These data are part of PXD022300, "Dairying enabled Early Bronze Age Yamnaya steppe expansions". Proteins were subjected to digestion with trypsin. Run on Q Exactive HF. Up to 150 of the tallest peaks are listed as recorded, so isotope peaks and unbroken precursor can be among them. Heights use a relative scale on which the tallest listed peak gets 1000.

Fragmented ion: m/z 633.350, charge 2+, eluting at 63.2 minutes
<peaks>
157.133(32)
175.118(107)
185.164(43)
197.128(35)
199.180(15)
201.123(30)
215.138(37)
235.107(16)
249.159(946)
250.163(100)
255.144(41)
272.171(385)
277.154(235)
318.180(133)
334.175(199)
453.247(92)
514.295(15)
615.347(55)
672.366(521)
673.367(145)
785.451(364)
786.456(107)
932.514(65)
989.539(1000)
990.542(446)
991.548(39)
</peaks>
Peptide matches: {"YIGFLGTLEPR": 0.99}
PTMs: none; Elemental formula: C60H92N14O16; Monoisotopic mass: 1264.6816 Da; Matched intensity: 96%; Neutral mass: 1264.685 Da
Annotation: {"175.118": "y1", "197.128": "internal TL-H2O", "215.138": "internal TL", "249.159": "a2", "250.163": "a2 isotope", "255.144": "y2-NH3", "272.171": "y2", "277.154": "b2", "318.180": "internal IGF", "334.175": "b3", "514.295": "y4", "615.347": "y5", "672.366": "y6", "673.367": "y6 isotope", "785.451": "y7", "786.456": "y7 isotope", "932.514": "y8", "989.539": "y9", "990.542": "y9 isotope", "991.548": "y9 2nd isotope"}